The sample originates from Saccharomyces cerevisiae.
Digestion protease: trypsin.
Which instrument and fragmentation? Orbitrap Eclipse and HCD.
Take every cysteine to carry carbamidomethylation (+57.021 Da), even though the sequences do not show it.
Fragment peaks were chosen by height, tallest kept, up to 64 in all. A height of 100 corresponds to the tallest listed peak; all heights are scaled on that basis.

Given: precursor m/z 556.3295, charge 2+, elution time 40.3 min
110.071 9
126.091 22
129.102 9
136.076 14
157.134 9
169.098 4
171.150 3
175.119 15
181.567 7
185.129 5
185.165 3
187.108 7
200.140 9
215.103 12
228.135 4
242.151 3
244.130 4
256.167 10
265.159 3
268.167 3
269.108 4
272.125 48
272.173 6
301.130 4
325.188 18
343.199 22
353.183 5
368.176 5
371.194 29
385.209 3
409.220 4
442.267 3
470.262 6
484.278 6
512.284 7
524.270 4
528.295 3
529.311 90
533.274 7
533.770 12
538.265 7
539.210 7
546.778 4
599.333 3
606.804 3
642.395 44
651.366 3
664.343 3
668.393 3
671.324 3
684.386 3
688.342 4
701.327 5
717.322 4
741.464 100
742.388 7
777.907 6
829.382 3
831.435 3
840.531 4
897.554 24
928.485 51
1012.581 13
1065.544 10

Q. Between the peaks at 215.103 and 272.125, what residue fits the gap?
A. That is a gap of 57.022, so it matches glycine (G) (residue mass 57.021).

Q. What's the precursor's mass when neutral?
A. By the relation M = (m/z − 1.00728) × 2, M is 1110.644 Da.

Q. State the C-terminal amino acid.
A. Arginine, i.e. R.

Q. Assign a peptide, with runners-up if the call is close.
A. {"VDGVVIPK[+42.0106]SR": "99%"}

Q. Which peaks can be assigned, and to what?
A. y6 = 741.464, y4 = 529.311, b3 = 272.125, y5 = 642.395, b4 = 371.194, y8 = 897.554, a4 = 343.199, immonium K(ac)-NH3 = 126.091, y1 = 175.119, y9 = 1012.581, b2 = 215.103, internal GVV = 256.167, y4-NH3 = 512.284, a2 = 187.108, b5 = 470.262, b4-H2O = 353.183, a3 = 244.130, y7 = 840.531, a5 = 442.267, internal PK[+42.0106] = 268.167

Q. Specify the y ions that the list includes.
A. y1, y4, y5, y6, y7, y8 and y9.